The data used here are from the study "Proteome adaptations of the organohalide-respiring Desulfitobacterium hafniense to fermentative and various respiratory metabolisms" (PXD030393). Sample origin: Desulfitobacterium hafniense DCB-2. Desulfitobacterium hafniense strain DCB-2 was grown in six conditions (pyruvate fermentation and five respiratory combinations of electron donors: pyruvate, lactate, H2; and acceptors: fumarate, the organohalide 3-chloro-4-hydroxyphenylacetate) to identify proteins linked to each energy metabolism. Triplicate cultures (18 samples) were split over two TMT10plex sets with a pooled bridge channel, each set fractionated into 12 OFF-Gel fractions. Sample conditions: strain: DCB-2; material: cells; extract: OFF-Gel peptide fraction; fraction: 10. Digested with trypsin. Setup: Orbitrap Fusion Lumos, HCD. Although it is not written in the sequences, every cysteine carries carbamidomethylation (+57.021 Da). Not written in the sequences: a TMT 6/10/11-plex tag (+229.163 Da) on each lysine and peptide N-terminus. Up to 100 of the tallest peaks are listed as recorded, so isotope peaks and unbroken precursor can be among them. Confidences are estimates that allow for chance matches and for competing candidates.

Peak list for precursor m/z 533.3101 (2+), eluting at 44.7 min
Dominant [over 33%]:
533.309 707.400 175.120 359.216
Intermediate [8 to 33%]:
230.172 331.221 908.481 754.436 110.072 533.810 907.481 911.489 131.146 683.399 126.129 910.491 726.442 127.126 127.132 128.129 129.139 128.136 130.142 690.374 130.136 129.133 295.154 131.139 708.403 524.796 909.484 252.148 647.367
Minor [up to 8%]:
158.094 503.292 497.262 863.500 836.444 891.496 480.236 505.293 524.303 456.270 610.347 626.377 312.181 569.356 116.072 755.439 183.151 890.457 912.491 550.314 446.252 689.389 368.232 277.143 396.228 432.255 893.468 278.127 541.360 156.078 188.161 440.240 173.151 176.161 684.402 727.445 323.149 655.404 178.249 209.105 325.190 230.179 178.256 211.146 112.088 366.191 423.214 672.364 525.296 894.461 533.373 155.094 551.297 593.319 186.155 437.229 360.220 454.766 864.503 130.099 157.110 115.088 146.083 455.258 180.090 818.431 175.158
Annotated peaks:
- y1 +R, 175.120
- y2 +H, 312.181
- y4 +GA, 440.240
- y5 +G, 497.262
- y6 +L, 610.347
- y7 +P, 707.400
- b1 +E, 359.216
- b2 +P, 456.270
- b3 +L, 569.356
- b4 +G, 626.377
- b5 +G, 683.399
- b6 +A, 754.436
- b7 +H, 891.496
- b7++, 446.252
- y1-H2O, 157.110
- y1-NH3, 158.094
- y2-NH3, 295.154
- y3-NH3, 366.191
- y4-NH3, 423.214
- y5-NH3, 480.236
- y6-NH3, 593.319
- y7-NH3, 690.374
- a1, 331.221
- a3, 541.360
- a5, 655.404
- a6, 726.442
- a7, 863.500
- parent-H2O++, 524.303
- parent-NH3++, 524.796
- parent++, 533.309
- internal PL-CO, 183.151
- internal AH, 209.105
- internal PL, 211.146
- internal GGAH, 323.149
- internal PLGG, 325.190
- internal PLGGA, 396.228
- H immonium, 110.072
- R-NH3 immonium, 112.088
- whole tag, 230.172
- reporter ion, 126.129
- reporter ion, 127.126
- reporter ion, 127.132
- reporter ion, 128.129
- reporter ion, 128.136
- reporter ion, 129.133
- reporter ion, 129.139
- reporter ion, 130.136
- reporter ion, 130.142
- reporter ion, 131.139
- reporter ion, 131.146
- b1 iso1, 360.220
- parent-NH3++ iso1, 525.296
- parent++ iso1, 533.810
- b5 iso1, 684.402
- y7 iso1, 708.403
- a6 iso1, 727.445
- b6 iso1, 755.439
- a7 iso1, 864.503
First choice: EPLGGAHR
Probability correct: 99%
Modifications: only the fixed ones; Formula: C43[13C]4H77N14[15N]O13; Calculated mass: 1064.5930 Da; Backbone bonds with an ion: 7 of 7; Source protein: Acetyl-coenzyme A carboxylase carboxyl transferase subunit alpha (accA, B8FTK8); Position in protein: 266-273; Measured neutral mass: 1064.606 Da; Stretches of unproven order: none